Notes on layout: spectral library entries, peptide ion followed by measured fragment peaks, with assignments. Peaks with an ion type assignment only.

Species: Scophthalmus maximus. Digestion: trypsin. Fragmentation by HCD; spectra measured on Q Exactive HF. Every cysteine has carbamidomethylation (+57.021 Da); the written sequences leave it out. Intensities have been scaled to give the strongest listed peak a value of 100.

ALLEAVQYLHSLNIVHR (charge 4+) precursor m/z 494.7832
110.071 23 H immonium
136.076 17 Y immonium
157.134 100 a2
175.119 23 y1
185.129 33 b2
312.179 19 y2
411.243 18 y3
488.282 11 y8 2+
544.821 13 y9 2+
626.348 36 y10 2+
638.369 21 y5
681.379 19 y11-H2O 2+
681.873 52 y11-NH3 2+
690.389 32 y11 2+
739.918 23 y12 2+
751.461 18 y6
775.432 63 y13 2+
838.500 26 y7
Certainty: 0.99

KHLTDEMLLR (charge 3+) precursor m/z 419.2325
110.071 58 H immonium
175.119 59 y1
201.148 11 y3 2+
249.135 9 b2-NH3
266.160 14 b2
271.176 9 y2-NH3
288.203 70 y2
298.163 13 b5 2+
379.246 10 b3
401.287 100 y3
532.329 54 y4
578.292 10 b5-NH3
595.318 13 b5
643.358 10 y5-H2O
661.372 14 y5
707.342 13 b6-NH3
724.362 33 b6
776.400 12 y6
Certainty: 0.99